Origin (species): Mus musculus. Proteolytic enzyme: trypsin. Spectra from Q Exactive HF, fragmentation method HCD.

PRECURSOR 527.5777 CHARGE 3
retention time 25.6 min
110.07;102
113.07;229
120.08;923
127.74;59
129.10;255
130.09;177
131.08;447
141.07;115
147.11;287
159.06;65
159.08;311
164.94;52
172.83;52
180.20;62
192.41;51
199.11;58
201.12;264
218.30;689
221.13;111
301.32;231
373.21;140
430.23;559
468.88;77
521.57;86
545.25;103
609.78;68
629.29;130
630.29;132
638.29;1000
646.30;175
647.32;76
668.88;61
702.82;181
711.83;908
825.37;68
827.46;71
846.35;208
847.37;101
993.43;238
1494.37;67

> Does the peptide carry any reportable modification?
Nope.

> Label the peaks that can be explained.
120.08 Imm-F | 129.10 y(1)-H2O | 130.09 y(1)-NH3 | 131.08 a(2) | 141.07 b(2)-H2O | 147.11 y(1) | 159.08 b(2) | 373.21 y(3) | 430.23 y(4) | 521.57 parent-H2O+++ | 545.25 y(5) | 609.78 y(11)++ | 638.29 y(12)++ | 646.30 y(6) | 702.82 y(13)-H2O++ | 711.83 y(13)++

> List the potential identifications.
GTFGTRDAETDGPEK
Confidence in the match: 99%

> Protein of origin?
Pumilio homolog 2 (Pum2, Q80U58), residues 114 to 128.

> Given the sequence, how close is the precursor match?
Taking 527.5778 as the calculated m/z, the error equals -0.1 ppm.